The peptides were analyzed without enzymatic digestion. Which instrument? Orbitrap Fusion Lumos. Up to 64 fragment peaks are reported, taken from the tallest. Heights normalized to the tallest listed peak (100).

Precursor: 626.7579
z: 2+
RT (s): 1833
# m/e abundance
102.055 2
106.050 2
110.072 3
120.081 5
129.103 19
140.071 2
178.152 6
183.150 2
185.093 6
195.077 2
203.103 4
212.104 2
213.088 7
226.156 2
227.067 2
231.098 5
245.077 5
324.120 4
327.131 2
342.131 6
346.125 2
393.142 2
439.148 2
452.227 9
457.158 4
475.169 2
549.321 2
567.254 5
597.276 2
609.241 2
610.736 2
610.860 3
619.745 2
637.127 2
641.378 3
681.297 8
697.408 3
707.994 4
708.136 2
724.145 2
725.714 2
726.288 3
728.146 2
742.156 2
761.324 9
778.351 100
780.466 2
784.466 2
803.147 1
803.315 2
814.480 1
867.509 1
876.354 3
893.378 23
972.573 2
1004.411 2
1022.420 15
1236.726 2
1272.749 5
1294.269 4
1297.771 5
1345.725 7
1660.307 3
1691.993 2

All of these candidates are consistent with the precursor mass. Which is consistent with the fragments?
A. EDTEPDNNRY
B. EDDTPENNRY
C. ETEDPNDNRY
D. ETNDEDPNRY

Final answer: C, ETEDPNDNRY. Matched b and y ions by option: 6 for A, 2 for B, 8 for C and 3 for D.

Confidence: confident
Peak identities: 778.35 -> y6 | 893.38 -> y7 | 1022.42 -> y8 | 761.32 -> y6-NH3 | 452.23 -> y3 | 681.30 -> y5 | 213.09 -> b2-H2O | 342.13 -> b3-H2O | 567.25 -> y4 | 231.10 -> b2 | 245.08 -> int. ED | 203.10 -> a2 | 457.16 -> b4-H2O | 876.35 -> y7-NH3 | 102.06 -> a1 | 1004.41 -> y8-H2O | 597.28 -> int. PNDNR | 346.13 -> int. TED | 227.07 -> int. ED-H2O | 327.13 -> int. DPN | 475.17 -> b4 | 212.10 -> int. PN